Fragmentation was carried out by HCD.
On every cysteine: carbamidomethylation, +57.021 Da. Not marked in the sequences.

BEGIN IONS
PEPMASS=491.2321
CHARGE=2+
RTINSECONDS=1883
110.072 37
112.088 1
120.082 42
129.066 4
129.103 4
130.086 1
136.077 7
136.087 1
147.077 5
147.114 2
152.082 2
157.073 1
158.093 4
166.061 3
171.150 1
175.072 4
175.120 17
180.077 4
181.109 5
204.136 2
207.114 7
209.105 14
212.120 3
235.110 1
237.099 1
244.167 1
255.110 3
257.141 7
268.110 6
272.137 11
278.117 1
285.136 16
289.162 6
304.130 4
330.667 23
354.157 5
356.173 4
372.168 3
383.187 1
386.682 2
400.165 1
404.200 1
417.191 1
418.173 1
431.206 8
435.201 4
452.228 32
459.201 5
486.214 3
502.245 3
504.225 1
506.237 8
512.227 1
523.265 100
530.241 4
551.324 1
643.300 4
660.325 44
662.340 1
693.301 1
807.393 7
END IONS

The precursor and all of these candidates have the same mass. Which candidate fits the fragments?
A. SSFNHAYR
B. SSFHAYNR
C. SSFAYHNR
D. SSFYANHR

Choose B, SSFHAYNR. How many b and y ions match? 6 for A, 12 for B, 8 for C and 6 for D.

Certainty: secure
Fragment assignments: y1 175.12; y2 289.16; y3 452.23; y4 523.27; y5 660.33; y5^2 330.67; y6 807.39; y6^2 404.20; b2 175.07; b4 459.20; b5 530.24; b6 693.30; y1-NH3 158.09; y2-NH3 272.14; y3-NH3 435.20; y4-NH3 506.24; y5-NH3 643.30; b3-H2O 304.13; b5-H2O 512.23; a2 147.08; a4 431.21; a5 502.25; int(HA-CO) 181.11; int(SF-CO) 207.11; int(HA) 209.11; int(SF) 235.11; int(FH-CO) 257.14; int(YN) 278.12; int(FH) 285.14; int(SFH-H2O) 354.16; int(FHA) 356.17; int(SFH) 372.17; int(HAYN) 486.21; immonium H 110.07; immonium R-NH3 112.09; immonium F 120.08; immonium Y 136.08